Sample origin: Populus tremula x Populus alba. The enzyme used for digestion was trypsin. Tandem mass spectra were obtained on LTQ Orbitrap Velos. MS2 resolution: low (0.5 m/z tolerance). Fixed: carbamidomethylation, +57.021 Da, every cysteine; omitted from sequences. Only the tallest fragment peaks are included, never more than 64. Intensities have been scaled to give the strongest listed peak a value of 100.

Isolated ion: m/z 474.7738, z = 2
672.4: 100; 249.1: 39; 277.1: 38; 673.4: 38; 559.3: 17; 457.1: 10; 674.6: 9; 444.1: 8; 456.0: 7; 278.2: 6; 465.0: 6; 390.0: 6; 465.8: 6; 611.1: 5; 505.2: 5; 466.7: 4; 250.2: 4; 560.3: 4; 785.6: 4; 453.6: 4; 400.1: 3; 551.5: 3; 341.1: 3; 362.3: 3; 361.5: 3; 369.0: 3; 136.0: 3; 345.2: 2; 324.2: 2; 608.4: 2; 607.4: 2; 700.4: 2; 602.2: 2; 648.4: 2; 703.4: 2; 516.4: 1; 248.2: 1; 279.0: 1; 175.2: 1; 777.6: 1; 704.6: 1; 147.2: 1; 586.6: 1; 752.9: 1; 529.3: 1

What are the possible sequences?
* YLIDPVTK, probability 0.99

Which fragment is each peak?
a2 249.1
b2 277.1
a3 362.3
y4 444.1
b4 505.2
y5 559.3
y5 iso1 560.3
y6 672.4
y6 iso1 673.4

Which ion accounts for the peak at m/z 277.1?
m/z 277.1 is due to b2, that is, the first 2 residues (YL), charge 1+.